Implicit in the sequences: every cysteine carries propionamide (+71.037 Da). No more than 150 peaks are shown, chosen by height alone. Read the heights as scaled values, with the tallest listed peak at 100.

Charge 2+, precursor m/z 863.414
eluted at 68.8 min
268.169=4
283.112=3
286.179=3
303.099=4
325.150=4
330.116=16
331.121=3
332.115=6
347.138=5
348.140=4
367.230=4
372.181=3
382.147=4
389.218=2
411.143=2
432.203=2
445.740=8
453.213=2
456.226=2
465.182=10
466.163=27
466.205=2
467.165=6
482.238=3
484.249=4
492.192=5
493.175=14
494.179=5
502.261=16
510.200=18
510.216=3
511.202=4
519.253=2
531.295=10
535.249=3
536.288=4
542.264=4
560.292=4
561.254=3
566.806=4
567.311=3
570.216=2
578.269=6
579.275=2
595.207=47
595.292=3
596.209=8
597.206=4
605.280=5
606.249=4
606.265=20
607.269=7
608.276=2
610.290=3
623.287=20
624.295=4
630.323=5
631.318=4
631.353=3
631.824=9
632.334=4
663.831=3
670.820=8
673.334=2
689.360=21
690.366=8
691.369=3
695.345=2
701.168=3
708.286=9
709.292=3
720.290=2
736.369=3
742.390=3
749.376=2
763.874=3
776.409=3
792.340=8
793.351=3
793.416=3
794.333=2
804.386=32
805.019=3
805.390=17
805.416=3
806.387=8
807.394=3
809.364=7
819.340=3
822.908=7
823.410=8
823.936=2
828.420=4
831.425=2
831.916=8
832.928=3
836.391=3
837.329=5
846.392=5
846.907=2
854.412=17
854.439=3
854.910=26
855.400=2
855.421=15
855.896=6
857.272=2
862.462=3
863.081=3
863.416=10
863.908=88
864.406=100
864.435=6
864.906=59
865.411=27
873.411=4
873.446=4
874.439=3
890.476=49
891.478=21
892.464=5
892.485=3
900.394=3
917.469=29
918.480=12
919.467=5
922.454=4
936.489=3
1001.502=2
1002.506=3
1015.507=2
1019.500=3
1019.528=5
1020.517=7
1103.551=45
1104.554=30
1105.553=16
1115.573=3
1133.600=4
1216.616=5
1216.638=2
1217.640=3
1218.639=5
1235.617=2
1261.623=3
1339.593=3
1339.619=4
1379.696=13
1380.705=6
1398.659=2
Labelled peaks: 531.295 [y5], 632.334 [y6], 689.360 [y7], 804.386 [y8], 917.469 [y9], 1103.551 [y10], 1216.638 [y11], 1379.696 [y12], 763.874 [y13++], 347.138 [b3], 510.200 [b4], 623.287 [b5], 809.364 [b6], 922.454 [b7], 330.116 [b3-NH3], 492.192 [b4-H2O], 493.175 [b4-NH3], 605.280 [b5-H2O], 606.265 [b5-NH3], 792.340 [b6-NH3], 595.292 [a5], 854.412 [parent-H2O++], 854.910 [parent-NH3++], 863.416 [parent++], 331.121 [b3-NH3 isotope], 494.179 [b4-NH3 isotope], 511.202 [b4 isotope], 607.269 [b5-NH3 isotope], 608.276 [b5-NH3 2nd isotope], 624.295 [b5 isotope], 690.366 [y7 isotope], 691.369 [y7 2nd isotope], 805.390 [y8 isotope], 806.387 [y8 2nd isotope], 807.394 [y8 3rd isotope], 918.480 [y9 isotope], 1104.554 [y10 isotope], 1105.553 [y10 2nd isotope], 1217.640 [y11 isotope], 1380.705 [y12 isotope]
Likeliest peptide: QAM[+15.9949]YIWIDGTGEGLR (prob. 99%)
Formula: C76H116N20O24S
Calculated mass: 1724.8192 Da
Backbone bonds with an ion: 9 of 14
Protein match: Glutamine synthetase (GLUL, P15104)
Residues: 27-41
Species: Homo sapiens
Peptide ends: one end was not made by the enzyme

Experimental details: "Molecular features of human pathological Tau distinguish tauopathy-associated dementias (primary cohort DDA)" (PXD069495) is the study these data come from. Material from Homo sapiens was analysed. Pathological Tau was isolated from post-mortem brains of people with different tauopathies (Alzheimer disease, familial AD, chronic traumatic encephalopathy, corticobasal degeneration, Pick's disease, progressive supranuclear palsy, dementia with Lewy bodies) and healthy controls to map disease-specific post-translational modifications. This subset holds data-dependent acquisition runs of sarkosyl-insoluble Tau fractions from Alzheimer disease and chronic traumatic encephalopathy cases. Conditions of this sample: material: cerebral cortex; clinical group: Alzheimer disease; extract: sarkosyl-insoluble fraction. Protease used: trypsin. Tandem mass spectra were obtained on timsTOF Pro.